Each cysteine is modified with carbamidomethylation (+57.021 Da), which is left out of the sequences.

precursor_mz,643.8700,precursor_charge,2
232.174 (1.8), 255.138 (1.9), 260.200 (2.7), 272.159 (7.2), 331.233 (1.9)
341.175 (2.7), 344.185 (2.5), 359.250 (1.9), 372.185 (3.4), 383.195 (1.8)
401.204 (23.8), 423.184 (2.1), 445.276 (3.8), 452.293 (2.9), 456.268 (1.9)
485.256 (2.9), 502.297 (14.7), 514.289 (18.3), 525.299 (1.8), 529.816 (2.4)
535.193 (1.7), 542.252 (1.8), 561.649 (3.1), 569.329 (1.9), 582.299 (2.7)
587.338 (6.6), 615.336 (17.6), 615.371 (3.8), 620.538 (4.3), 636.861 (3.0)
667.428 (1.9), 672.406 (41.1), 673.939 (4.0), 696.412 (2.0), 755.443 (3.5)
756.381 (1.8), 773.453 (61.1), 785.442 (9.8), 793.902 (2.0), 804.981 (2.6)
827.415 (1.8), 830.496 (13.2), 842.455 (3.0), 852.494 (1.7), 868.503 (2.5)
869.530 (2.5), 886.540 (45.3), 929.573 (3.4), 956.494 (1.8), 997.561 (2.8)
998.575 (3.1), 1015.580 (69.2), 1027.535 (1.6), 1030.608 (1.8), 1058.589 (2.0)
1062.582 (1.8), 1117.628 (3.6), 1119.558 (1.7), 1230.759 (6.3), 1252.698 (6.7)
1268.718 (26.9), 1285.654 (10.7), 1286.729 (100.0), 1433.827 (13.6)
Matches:
1) GK(+86.04)ELTGLGNALK 90%
Modified residues: hydroxyisobutyrylation on K2
Elemental formula: C56H99N15O19
Precursor mass error: +1.0 ppm
Bond coverage: 9 of 11
Protein match: Very long-chain specific acyl-CoA dehydrogenase, mitochondrial (Acadvl, P50544)
Protein positions: 482-493
Observed mass: 1285.725 Da
Residues the ladder does not order: G1-K2, L11-K12
Marked peaks:
  255.138 b(2)-NH3
  260.200 y(2)
  272.159 b(2)
  331.233 y(3)
  344.185 K(+86.04)E internal
  383.195 b(3)-H2O
  401.204 b(3)
  445.276 y(4)
  502.297 y(5)
  514.289 b(4)
  587.338 a(5)
  615.336 b(5)
  615.371 y(6)
  672.406 y(7)
  755.443 y(8)-H2O
  773.453 y(8)
  785.442 b(7)
  842.455 b(8)
  886.540 y(9)
  956.494 b(9)
  997.561 y(10)-H2O
  1015.580 y(10)
  1027.535 b(10)
  1286.729 precursor

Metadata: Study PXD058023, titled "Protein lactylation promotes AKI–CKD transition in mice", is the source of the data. This one is from Mus musculus. The sample: material: kidney. Digestion protease: trypsin. Measurements were performed with timsTOF Pro as the instrument. The software merged each recognised isotope cluster into one peak at charge 1.